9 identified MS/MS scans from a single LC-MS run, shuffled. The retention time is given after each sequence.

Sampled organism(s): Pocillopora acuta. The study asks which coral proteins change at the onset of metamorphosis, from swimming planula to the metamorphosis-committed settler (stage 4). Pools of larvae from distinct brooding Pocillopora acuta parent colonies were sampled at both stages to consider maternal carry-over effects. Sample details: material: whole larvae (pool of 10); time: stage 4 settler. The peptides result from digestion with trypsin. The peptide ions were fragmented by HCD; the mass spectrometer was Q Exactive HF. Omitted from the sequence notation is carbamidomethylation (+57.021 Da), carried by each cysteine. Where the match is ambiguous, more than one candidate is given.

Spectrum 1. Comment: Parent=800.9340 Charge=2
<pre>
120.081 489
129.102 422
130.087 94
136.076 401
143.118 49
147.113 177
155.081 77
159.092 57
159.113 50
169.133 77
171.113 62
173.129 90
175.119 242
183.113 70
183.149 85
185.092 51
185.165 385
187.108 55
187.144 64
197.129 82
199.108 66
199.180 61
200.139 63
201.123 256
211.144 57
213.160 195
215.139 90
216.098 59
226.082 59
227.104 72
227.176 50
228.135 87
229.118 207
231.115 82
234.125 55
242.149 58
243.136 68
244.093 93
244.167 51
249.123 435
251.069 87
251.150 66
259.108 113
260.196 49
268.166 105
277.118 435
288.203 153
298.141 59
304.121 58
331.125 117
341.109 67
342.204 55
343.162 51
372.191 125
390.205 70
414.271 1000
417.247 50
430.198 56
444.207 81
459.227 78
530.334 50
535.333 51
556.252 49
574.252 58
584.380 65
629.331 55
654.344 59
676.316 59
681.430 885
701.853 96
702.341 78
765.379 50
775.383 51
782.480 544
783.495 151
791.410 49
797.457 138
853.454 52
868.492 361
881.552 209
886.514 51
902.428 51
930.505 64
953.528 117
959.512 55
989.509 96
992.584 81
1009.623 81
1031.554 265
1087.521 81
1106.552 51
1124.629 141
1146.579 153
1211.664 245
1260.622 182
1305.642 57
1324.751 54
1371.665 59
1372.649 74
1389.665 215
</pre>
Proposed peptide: EFLSDQVTPGLPGLK
P(correct): 99%
Matched peaks:
- y4, 414.271
- y7, 681.430
- y8, 782.480
- immonium F, 120.081
- a2, 249.123
- b2, 277.118
- y1-H2O, 129.102
- internal-LS, 201.123
- y12, 1211.664
- y9, 881.552
- y1, 147.113
- y11, 1124.629
- b3-H2O, 372.191
- internal-SDQ, 331.125
- b2-H2O, 259.108
- internal-PGL, 268.166
- y1-NH3, 130.087
- internal-DQ, 244.093
- internal-LS-CO, 173.129
- internal-QV, 228.135
- internal-LP-CO, 183.149
- internal-LSDQ, 444.207
- y10-NH3, 992.584
- b4-H2O, 459.227
- internal-PG, 155.081
- internal-LS-H2O, 183.113
- b3, 390.205
- internal-TP, 199.108
- y6, 584.380
- internal-QV-CO, 200.139
- internal-GL, 171.113
- internal-DQ-CO, 216.098
- b5-H2O, 574.252
- internal-LP, 211.144
- y13, 1324.751
- b8-H2O, 902.428
- internal-DQV, 343.162
- y2, 260.196
- internal-GL-CO, 143.118
Recorded at 38.2 min

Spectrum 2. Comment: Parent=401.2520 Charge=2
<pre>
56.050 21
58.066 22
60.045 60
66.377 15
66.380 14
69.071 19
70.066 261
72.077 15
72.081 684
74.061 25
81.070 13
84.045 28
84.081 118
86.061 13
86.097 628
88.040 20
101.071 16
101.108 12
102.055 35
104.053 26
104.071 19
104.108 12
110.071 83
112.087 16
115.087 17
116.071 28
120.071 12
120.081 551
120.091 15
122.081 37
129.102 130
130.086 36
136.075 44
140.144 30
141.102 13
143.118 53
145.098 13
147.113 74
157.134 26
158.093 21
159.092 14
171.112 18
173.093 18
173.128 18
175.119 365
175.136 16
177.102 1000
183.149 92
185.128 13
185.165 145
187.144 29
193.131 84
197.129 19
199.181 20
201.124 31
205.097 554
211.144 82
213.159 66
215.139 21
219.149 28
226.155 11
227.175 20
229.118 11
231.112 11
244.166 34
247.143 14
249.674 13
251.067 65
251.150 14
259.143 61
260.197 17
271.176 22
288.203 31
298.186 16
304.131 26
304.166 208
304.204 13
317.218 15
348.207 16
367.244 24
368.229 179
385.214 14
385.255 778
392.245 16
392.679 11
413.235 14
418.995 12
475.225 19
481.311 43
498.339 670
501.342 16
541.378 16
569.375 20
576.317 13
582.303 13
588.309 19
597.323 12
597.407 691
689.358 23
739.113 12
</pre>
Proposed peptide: GFVLPIR
P(correct): 98%
Matched peaks:
- a2, 177.102
- y3, 385.255
- y5, 597.407
- immonium V, 72.081
- y4, 498.339
- immonium L/I, 86.097
- b2, 205.097
- immonium F, 120.081
- y1, 175.119
- immonium P, 70.066
- b3, 304.166
- y3-NH3, 368.229
- internal-VL-CO, 185.165
- internal-LP-CO, 183.149
- internal-LP, 211.144
- internal-VL, 213.159
- y4-NH3, 481.311
- y2, 288.203
- internal-FV-CO, 219.149
- y3-H2O, 367.244
- y2-NH3, 271.176
- y1-NH3, 158.093
- precursor-H2O++, 392.245
- immonium R-NH3, 112.087
- internal-FV, 247.143
- y4++, 249.674
Recorded at 35.5 min

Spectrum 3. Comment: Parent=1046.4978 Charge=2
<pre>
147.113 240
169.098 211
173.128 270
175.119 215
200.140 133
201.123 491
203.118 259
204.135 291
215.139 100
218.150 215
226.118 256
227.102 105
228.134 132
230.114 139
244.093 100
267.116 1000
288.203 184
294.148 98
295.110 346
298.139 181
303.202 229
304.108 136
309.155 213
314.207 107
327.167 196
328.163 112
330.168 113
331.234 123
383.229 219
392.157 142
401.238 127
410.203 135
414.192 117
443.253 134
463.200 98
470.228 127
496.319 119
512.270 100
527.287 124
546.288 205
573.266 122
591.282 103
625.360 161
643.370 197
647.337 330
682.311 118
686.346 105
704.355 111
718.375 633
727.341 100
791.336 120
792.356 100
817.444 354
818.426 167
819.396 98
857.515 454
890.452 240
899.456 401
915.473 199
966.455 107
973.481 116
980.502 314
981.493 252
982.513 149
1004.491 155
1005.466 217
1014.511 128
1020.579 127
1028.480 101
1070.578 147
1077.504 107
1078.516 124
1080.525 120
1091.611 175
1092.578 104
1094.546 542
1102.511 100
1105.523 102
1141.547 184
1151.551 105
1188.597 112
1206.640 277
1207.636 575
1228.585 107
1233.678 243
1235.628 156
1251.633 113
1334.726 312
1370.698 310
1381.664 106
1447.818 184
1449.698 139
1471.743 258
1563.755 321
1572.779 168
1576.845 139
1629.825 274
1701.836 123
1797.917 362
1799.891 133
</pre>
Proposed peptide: M[Oxidation]FPAGTTYLNYVATNEVGK
P(correct): 90%
Matched peaks:
- a2, 267.116
- y7, 718.375
- y11, 1207.636
- y10, 1094.546
- y17++, 899.456
- y17, 1797.917
- y8, 817.444
- b2, 295.110
- y6, 647.337
- y9, 980.502
- y12, 1370.698
- y2, 204.135
- y15, 1629.825
- y13, 1471.743
- internal-PAG, 226.118
- y1, 147.113
- y17-H2O++, 890.452
- y3, 303.202
- y5, 546.288
- internal-PAGT, 327.167
- y14, 1572.779
- b3, 392.157
- internal-AGT, 230.114
- precursor-CH4SO++, 1014.511
- y10-NH3 isotope, 1078.516
- y10-NH3, 1077.504
- b4, 463.200
Recorded at 36.7 min

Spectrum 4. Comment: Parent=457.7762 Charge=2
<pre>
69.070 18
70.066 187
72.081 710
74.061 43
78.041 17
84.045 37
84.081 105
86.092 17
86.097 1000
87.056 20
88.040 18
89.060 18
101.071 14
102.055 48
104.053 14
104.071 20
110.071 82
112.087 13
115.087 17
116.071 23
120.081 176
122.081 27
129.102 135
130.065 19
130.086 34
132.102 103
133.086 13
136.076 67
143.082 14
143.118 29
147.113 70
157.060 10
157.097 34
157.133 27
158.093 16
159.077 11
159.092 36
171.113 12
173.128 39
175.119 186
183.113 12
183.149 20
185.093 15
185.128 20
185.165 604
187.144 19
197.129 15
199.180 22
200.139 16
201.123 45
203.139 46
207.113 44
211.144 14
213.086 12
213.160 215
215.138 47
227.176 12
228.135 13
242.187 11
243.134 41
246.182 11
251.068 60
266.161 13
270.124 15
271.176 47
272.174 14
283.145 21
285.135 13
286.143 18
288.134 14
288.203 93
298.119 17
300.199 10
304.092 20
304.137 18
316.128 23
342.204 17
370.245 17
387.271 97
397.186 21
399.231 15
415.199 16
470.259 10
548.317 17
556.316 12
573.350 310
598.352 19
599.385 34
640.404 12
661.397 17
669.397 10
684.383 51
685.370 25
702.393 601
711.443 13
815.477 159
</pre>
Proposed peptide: VLEWVLR
P(correct): 99%
Matched peaks:
- immonium L/I, 86.097
- immonium V, 72.081
- a2, 185.165
- y5, 702.393
- y4, 573.350
- b2, 213.160
- y1, 175.119
- y6, 815.477
- y3, 387.271
- y2, 288.203
- y5-H2O, 684.383
- immonium E, 102.055
- y2-NH3, 271.176
- internal-LE-CO, 215.138
- internal-LE, 243.134
- immonium E-H2O, 84.045
- immonium W, 159.092
- y5-NH3, 685.370
- internal-EW, 316.128
- internal-EWV-H2O, 397.186
- b3, 342.204
- internal-EW-H2O, 298.119
- y3-NH3, 370.245
- y1-NH3, 158.093
- internal-EWV, 415.199
- internal-EW-CO, 288.134
- immonium R-NH3, 112.087
Recorded at 37.1 min

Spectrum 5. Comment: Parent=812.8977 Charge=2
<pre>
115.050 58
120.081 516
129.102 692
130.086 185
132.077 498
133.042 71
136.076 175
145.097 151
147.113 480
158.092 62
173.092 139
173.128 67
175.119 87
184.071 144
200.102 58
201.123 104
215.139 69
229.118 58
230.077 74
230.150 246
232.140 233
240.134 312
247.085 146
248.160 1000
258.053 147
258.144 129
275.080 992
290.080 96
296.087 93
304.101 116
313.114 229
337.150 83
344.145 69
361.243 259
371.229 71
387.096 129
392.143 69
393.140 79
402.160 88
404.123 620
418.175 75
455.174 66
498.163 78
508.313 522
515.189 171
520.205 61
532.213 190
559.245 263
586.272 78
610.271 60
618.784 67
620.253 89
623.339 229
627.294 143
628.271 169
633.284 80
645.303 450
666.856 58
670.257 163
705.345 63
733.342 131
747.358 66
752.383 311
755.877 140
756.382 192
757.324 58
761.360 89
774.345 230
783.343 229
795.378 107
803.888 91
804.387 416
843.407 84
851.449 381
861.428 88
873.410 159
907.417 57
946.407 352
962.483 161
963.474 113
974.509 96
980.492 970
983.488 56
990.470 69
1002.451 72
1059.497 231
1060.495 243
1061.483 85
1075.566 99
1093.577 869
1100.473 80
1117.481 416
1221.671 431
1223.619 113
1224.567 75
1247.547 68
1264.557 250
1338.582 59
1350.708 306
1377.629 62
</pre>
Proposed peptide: NCEKIEVEDFLTK
P(correct): 99%
Matched peaks:
- y2, 248.160
- b2, 275.080
- y8, 980.492
- y9, 1093.577
- y1-H2O, 129.102
- b3, 404.123
- y4, 508.313
- immonium F, 120.081
- y1, 147.113
- b5, 645.303
- y10, 1221.671
- b9, 1117.481
- precursor-NH3++, 804.387
- y7, 851.449
- internal-EK-H2O, 240.134
- y6, 752.383
- y11, 1350.708
- b9++, 559.245
- y3, 361.243
- b10, 1264.557
- y2-H2O, 230.150
- b6, 774.345
- y5, 623.339
- y12++ isotope, 756.382
- b4, 532.213
- y1-NH3, 130.086
- b4-NH3, 515.189
- b5-NH3, 628.271
- y8-H2O, 962.483
- b7, 873.410
- b2-NH3, 258.053
- a2, 247.085
- b5-H2O, 627.294
- y12++, 755.877
- b3-NH3, 387.096
- internal-EK, 258.144
- y8-NH3, 963.474
- internal-EV-CO, 201.123
- y9-H2O, 1075.566
- internal-CE, 290.080
- precursor-H2O++, 803.888
- internal-CEK, 418.175
- b8, 1002.451
- internal-EKI, 371.229
- immonium C(cam), 133.042
- internal-VED, 344.145
- internal-LT, 215.139
- internal-EDF, 392.143
- y12-NH3++, 747.358
- b11, 1377.629
- y11-H2O++, 666.856
- b6-NH3, 757.324
- internal-EV, 229.118
Recorded at 31.9 min

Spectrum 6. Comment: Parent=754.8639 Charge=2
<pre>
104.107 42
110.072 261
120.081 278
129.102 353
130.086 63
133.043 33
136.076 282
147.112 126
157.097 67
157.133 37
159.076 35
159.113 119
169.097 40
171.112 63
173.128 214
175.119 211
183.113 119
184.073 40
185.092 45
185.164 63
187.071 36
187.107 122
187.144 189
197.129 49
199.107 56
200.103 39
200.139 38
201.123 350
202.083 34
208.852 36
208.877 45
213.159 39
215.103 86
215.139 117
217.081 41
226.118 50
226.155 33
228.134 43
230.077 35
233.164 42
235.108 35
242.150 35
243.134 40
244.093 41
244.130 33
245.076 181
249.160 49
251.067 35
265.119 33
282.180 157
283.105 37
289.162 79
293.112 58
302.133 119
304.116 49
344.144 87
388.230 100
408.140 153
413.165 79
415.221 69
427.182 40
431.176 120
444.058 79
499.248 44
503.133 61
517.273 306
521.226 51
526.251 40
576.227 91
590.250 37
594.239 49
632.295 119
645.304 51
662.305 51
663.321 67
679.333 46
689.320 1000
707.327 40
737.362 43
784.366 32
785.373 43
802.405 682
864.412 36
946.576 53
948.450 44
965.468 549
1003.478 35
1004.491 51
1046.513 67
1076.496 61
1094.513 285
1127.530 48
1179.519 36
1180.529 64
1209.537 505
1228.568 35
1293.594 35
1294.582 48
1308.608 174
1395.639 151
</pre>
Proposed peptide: ISVDEYLGDEVNR
P(correct): 99%
Matched peaks:
- y6, 689.320
- y7, 802.405
- y8, 965.468
- y10, 1209.537
- b2, 201.123
- y4, 517.273
- y9, 1094.513
- immonium Y, 136.076
- a2, 173.128
- y1, 175.119
- internal-DE, 245.076
- y11, 1308.608
- b3-H2O, 282.180
- internal-DEY, 408.140
- y12, 1395.639
- internal-SV, 187.107
- internal-SVDE, 431.176
- internal-SV-CO, 159.113
- y5, 632.295
- b2-H2O, 183.113
- internal-SVD, 302.133
- y3, 388.230
- internal-VDE, 344.144
- internal-VD, 215.103
- y2, 289.162
- b4, 415.221
- internal-LG, 171.112
- y9-H2O, 1076.496
- internal-EY, 293.112
- internal-DEYL, 521.226
- a6, 679.333
- y8-NH3, 948.450
- y7-NH3, 785.373
- internal-DE-CO, 217.081
- internal-SV-H2O, 169.097
- b6, 707.327
- b5-H2O, 526.251
- internal-EY-CO, 265.119
Recorded at 31.4 min

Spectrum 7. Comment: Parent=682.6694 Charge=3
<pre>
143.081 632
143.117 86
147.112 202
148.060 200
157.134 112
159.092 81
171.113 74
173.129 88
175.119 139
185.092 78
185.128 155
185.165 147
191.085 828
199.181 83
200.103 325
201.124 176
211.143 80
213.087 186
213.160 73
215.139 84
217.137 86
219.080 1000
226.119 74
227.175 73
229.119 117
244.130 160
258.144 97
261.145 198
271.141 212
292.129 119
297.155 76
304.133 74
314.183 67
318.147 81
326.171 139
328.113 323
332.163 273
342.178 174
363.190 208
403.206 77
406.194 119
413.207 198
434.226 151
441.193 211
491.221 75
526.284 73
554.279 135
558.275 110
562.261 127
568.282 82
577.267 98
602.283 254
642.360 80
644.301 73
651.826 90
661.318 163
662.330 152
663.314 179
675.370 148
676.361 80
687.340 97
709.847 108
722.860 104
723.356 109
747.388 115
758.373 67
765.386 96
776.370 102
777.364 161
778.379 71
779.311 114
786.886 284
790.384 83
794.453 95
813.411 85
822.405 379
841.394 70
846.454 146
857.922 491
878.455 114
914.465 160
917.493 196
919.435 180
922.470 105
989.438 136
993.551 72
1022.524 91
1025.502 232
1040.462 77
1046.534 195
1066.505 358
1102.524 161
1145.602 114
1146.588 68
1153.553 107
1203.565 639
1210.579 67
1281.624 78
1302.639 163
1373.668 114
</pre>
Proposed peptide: SMIAAGAAAVHFEDQLASEK
P(correct): 99%
Matched peaks:
- b2, 219.080
- a2, 191.085
- y10, 1203.565
- internal-AA, 143.081
- y17++, 857.922
- y16++, 822.405
- y9, 1066.505
- internal-AAG, 200.103
- y15++, 786.886
- b3, 332.163
- y10++, 602.283
- internal-AAGA, 271.141
- y3, 363.190
- y1, 147.112
- y8, 919.435
- y11, 1302.639
- y18++, 914.465
- internal-IA, 185.128
- y4, 434.226
- y6, 675.370
- y12, 1373.668
- internal-IA-CO, 157.134
- y13++ isotope, 723.356
- y13++, 722.860
- y12++, 687.340
- y2-H2O, 258.144
- y11++, 651.826
- internal-AV-CO, 143.117
- y16-H2O++, 813.411
- y7, 790.384
- b4, 403.206
- internal-AV, 171.113
- y15-NH3++, 778.379
- y14++, 758.373
Recorded at 35.2 min

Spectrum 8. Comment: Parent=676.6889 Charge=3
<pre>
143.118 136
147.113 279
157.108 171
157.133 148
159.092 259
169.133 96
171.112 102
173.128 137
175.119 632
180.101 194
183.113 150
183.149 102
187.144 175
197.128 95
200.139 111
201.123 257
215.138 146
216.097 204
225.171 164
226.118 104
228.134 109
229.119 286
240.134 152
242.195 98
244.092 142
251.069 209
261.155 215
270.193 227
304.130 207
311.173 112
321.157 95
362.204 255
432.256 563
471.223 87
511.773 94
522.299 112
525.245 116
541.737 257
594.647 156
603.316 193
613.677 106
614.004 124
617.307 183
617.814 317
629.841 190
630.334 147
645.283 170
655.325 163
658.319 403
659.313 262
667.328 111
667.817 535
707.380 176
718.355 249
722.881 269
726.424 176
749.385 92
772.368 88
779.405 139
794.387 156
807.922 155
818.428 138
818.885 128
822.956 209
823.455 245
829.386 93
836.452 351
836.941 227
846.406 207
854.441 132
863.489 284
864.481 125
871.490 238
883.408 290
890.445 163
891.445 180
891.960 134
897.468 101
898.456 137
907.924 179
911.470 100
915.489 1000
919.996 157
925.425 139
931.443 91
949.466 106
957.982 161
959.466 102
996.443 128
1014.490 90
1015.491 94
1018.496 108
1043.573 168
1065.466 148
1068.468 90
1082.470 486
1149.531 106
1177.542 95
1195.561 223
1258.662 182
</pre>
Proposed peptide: LDQGGLWSQKPGQTAVTNK
P(correct): 99%
Matched peaks:
- y9, 915.489
- y16++, 836.452
- b2, 229.119
- y1, 147.113
- y13++, 722.881
- immonium W, 159.092
- a2, 201.123
- y3, 362.204
- y2, 261.155
- y12++, 629.841
- y12, 1258.662
- y10, 1043.573
- y18++, 957.982
- y15++, 807.922
- y8, 818.428
- y9-NH3, 898.456
- y17-NH3++, 891.960
- y10++, 522.299
- internal-GGL, 228.134
- y18-NH3++, 949.466
- y9-H2O, 897.468
- b5, 471.223
Recorded at 24.6 min

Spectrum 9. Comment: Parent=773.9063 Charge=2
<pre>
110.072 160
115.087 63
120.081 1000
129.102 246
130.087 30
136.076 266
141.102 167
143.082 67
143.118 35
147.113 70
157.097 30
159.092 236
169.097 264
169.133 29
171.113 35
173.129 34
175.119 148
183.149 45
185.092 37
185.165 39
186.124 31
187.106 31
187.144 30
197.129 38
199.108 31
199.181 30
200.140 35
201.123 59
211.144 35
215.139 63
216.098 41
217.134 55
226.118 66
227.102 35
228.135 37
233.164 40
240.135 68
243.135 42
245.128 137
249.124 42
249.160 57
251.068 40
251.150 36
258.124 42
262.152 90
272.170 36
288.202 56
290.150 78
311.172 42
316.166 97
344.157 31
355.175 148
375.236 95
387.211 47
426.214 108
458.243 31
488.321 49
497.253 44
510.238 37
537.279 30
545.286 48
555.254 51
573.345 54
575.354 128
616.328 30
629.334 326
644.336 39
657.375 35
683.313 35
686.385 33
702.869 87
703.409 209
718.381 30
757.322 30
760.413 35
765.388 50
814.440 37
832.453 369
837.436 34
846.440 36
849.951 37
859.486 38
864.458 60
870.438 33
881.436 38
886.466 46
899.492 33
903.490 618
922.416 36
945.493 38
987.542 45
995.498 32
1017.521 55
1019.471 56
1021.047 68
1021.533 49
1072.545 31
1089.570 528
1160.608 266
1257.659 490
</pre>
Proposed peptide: AAFPAWAEQSILSR
P(correct): 99%
Matched peaks:
- immonium F, 120.081
- y8, 903.490
- y9, 1089.570
- y11, 1257.659
- y7, 832.453
- y11++, 629.334
- y10, 1160.608
- internal-PA, 169.097
- immonium W, 159.092
- y6, 703.409
- internal-PA-CO, 141.102
- y1, 175.119
- internal-PAW, 355.175
- y2-NH3, 245.128
- y5, 575.354
- internal-PAWA, 426.214
- internal-AFP, 316.166
- y3, 375.236
- y2, 262.152
- y12++, 702.869
- b3, 290.150
- b2, 143.082
- a2, 115.087
- internal-SI, 201.123
- internal-PAWAE, 555.254
- precursor-NH3++, 765.388
- y4, 488.321
- y9++, 545.286
- y8-NH3, 886.466
- internal-AW, 258.124
- internal-QS, 216.098
- y7-H2O, 814.440
- internal-PAWAEQ, 683.313
- internal-SI-CO, 173.129
- y6-NH3, 686.385
- b5, 458.243
- y9-NH3, 1072.545
Recorded at 40.1 min